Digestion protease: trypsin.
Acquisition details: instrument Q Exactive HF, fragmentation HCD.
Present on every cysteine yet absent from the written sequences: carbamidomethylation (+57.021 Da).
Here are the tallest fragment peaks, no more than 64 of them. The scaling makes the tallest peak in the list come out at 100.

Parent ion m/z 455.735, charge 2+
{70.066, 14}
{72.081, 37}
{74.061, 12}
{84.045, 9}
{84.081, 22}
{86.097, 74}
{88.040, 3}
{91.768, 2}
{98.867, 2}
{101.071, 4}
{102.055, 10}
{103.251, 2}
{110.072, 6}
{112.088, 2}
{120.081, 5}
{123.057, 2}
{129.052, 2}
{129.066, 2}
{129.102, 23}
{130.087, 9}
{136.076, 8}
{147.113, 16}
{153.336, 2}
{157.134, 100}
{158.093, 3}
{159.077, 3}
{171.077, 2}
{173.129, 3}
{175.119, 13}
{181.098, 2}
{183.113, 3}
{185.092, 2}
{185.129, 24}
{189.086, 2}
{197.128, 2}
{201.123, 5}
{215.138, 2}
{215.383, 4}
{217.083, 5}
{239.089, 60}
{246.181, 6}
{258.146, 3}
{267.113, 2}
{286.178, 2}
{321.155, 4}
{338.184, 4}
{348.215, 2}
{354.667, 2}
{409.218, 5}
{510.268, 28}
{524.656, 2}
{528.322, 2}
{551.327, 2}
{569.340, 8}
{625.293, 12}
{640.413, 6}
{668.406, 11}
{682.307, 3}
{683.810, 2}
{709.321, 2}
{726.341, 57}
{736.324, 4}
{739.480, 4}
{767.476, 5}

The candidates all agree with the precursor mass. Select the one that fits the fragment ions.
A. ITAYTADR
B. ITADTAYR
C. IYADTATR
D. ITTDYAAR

B, peptide ITADTAYR.

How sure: 0.99
Assignments: 74.06 [immonium T], 86.10 [immonium L/I], 88.04 [immonium D], 112.09 [immonium R-NH3], 136.08 [immonium Y], 158.09 [y1-NH3], 175.12 [y1], 197.13 [b2-H2O], 215.14 [b2], 286.18 [b3], 321.16 [y2-NH3], 338.18 [y2], 409.22 [y3], 510.27 [y4], 625.29 [y5]